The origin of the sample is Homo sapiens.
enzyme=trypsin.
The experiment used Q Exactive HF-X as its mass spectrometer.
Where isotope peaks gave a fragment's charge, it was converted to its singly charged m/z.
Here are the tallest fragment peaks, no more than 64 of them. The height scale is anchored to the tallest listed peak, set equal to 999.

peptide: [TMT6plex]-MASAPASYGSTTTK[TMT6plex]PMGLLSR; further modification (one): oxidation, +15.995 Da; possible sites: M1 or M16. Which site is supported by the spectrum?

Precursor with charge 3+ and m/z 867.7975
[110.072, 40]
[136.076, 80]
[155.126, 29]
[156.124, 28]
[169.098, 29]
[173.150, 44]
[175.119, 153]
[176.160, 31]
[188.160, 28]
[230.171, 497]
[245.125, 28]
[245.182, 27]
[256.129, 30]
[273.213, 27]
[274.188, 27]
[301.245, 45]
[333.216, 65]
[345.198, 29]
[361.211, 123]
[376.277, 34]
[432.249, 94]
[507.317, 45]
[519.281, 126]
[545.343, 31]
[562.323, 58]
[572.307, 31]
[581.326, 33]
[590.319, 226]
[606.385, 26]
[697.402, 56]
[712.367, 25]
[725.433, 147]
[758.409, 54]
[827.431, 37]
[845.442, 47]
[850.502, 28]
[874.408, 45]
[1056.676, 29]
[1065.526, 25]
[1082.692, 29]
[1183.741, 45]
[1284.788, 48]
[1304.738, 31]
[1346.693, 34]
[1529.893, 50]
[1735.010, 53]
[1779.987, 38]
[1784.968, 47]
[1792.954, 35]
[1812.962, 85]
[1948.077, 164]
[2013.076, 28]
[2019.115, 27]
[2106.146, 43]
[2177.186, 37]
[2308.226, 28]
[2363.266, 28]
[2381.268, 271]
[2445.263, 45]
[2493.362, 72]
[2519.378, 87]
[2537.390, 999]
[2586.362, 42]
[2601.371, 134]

M16, not M1, is consistent with b1 at 361.211, b3 at 519.281 and b4 at 590.319. The modification is on M16: [TMT6plex]-MASAPASYGSTTTK[TMT6plex]PM[Oxidation]GLLSR.

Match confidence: secure, 99%
Fragment matches:
- 230.171: intact tag
- 590.319: b4
- 1948.077: y17-CH4SO
- 175.119: y1
- 725.433: y7-CH4SO
- 2601.371: prec
- 519.281: b3
- 361.211: b1
- 432.249: b2
- 1812.962: b14
- 136.076: imm. Y
- 333.216: a1
- 562.323: a4
- 758.409: b6
- 1529.893: y13-CH4SO
- 1284.788: y10-CH4SO
- 1784.968: a14
- 845.442: b7
- 1183.741: y9-CH4SO
- 2106.146: y19-CH4SO
- 1779.987: y15-CH4SO
- 827.431: b7-H2O
- 2177.186: y20-CH4SO
- 572.307: b4-H2O
- 545.343: y5
- 256.129: internal SAP
- 1082.692: y8-CH4SO
- 245.125: y2-NH3
- 2363.266: b20-CH4SO
- 2019.115: y18-CH4SO
- 1065.526: b9